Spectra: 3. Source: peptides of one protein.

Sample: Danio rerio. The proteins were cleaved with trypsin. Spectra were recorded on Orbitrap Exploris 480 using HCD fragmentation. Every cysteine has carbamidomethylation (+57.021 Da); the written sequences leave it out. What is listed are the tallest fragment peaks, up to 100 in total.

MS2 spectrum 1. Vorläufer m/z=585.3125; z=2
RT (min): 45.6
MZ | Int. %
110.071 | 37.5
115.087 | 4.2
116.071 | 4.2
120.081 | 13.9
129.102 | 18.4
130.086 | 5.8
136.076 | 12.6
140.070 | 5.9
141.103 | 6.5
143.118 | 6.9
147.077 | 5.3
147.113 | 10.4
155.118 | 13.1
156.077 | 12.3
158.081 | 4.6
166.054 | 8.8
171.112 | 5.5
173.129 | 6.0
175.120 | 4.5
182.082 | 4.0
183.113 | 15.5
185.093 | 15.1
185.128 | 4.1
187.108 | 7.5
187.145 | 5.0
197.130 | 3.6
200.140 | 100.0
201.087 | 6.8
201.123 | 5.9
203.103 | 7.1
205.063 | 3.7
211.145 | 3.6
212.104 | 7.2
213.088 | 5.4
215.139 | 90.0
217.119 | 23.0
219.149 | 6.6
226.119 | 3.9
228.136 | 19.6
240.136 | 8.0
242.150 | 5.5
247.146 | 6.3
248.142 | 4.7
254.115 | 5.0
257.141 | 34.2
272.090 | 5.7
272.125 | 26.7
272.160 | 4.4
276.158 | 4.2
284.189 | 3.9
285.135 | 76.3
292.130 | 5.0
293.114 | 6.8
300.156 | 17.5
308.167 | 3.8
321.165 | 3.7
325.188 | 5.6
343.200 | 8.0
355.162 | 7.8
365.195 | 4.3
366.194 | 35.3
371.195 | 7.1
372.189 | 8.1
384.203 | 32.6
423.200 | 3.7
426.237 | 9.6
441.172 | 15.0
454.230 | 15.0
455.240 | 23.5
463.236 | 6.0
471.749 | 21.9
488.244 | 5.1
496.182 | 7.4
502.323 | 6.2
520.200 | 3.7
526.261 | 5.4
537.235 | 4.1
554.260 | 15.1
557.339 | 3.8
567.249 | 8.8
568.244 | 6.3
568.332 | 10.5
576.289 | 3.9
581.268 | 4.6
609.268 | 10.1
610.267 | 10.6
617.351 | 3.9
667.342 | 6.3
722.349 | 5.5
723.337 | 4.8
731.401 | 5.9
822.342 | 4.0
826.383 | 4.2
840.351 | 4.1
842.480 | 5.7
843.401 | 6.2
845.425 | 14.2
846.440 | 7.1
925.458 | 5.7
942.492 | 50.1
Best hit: NIPNNDLIEK
Chance of being right: 0.99
Interpreted peaks: [(129.102, "y1-H2O"), (130.086, "y1-NH3"), (147.113, "y1"), (200.140, "a2"), (228.136, "b2"), (276.158, "y2"), (325.188, "b3"), (366.194, "y6²⁺"), (441.172, "int PNND"), (463.236, "y8-NH3²⁺"), (471.749, "y8²⁺"), (502.323, "y4"), (554.260, "int PNNDL"), (617.351, "y5"), (667.342, "int PNNDLI"), (731.401, "y6"), (845.425, "y7"), (925.458, "y8-NH3"), (942.492, "y8")]

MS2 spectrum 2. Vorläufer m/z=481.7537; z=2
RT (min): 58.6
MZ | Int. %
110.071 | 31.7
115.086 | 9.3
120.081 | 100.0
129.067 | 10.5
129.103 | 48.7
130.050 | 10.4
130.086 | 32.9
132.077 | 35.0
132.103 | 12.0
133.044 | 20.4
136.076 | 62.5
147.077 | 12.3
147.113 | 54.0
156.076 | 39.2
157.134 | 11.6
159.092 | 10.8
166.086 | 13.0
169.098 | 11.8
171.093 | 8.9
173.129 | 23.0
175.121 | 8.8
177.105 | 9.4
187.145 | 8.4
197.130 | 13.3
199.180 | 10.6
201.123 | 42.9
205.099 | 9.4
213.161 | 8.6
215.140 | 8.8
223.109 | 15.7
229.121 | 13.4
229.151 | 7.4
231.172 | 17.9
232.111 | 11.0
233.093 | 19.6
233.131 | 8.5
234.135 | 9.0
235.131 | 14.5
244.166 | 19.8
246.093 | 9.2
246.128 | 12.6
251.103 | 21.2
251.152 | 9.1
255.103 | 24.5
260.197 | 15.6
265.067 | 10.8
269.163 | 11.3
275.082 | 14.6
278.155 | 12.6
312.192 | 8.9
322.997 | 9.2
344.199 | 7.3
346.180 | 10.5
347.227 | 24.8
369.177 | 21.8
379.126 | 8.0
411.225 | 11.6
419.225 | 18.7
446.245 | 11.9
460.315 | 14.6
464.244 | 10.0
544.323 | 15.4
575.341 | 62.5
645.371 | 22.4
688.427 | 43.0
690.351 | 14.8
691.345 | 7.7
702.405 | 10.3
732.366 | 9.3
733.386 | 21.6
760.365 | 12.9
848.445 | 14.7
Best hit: NCLDISIK
Chance of being right: 0.99
Interpreted peaks: [(129.103, "y1-H2O"), (130.086, "y1-NH3"), (133.044, "imm(C(cam))"), (147.113, "y1"), (260.197, "y2"), (275.082, "b2"), (347.227, "y3"), (460.315, "y4"), (575.341, "y5"), (688.427, "y6"), (848.445, "y7")]

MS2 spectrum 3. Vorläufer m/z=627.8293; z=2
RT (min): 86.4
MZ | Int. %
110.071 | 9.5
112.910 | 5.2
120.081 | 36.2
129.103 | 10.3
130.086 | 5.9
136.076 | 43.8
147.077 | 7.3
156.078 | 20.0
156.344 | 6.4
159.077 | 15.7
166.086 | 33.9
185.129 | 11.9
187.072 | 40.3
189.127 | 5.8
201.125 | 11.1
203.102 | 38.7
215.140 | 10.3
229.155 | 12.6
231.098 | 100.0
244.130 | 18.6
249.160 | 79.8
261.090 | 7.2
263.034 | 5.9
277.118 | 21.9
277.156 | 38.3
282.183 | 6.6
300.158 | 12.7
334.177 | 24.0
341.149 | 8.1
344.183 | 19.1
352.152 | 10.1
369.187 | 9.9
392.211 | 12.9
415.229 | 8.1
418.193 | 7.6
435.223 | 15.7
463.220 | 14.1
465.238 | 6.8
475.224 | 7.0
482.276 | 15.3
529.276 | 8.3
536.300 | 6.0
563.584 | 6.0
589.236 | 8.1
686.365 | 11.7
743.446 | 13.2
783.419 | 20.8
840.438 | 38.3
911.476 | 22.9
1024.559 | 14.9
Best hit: TEIAGPGFINVH
Chance of being right: 0.99
Interpreted peaks: [(110.071, "imm(H)"), (120.081, "imm(F)"), (156.078, "y1"), (185.129, "int IA"), (203.102, "a2"), (231.098, "b2"), (344.183, "b3"), (369.187, "y3"), (392.211, "y7²⁺"), (482.276, "y4"), (529.276, "int PGFIN"), (686.365, "y6"), (783.419, "y7"), (840.438, "y8"), (911.476, "y9"), (1024.559, "y10")]

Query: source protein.
Arginine--tRNA ligase, cytoplasmic (rars1, Q7ZVF4).

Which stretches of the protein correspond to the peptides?
NIPNNDLIEK (145-154), TEIAGPGFINVH (155-166), NCLDISIK (325-332).

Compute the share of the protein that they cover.
30 of 661 residues, which is 5%.